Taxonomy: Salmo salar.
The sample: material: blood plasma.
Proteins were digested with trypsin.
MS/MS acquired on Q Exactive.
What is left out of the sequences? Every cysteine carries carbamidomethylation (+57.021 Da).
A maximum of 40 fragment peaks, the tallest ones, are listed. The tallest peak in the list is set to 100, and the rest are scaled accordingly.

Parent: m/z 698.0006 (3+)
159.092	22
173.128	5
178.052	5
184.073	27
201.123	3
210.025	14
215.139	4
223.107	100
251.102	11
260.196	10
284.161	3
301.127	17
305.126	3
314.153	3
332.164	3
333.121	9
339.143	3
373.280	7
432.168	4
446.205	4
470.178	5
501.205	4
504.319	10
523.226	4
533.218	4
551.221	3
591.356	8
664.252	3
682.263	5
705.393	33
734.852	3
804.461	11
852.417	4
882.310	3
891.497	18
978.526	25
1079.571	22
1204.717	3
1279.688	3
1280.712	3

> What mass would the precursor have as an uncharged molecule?
With 1.00728 as the proton mass, (m/z − 1.00728) × 3 = 2090.980 Da.

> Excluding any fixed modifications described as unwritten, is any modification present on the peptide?
None.

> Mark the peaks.
- y2 +LK, 260.20
- y3 +L, 373.28
- y4 +M, 504.32
- y5 +S, 591.36
- y6 +N, 705.39
- y7 +V, 804.46
- y8 +S, 891.50
- y9 +S, 978.53
- y10 +T, 1079.57
- y12 +SL, 1279.69
- b2 +SY, 251.10
- b5 +GGW, 551.22
- b6 +M, 682.26
- b5-H2O, 533.22
- b6-H2O, 664.25
- a2, 223.11
- a5, 523.23
- internal SL-CO, 173.13
- internal SL, 201.12
- internal LT, 215.14
- internal GGW, 301.13
- internal MSL-H2O, 314.15
- internal MSL, 332.16
- internal NSM, 333.12
- internal GGWM, 432.17
- internal NSML, 446.21
- imm W, 159.09

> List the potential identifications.
1. SYGGWMMSLTSSVNSMLLK (99%)

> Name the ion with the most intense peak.
m/z: 223.107 | Ion: a2 | Description: the first 2 residues (SY), charge 1+, minus CO

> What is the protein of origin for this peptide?
Heme-binding protein 2 (LOC106600933, A0A1S3R7V2), residues 150 to 168 (shared; other genes: 1).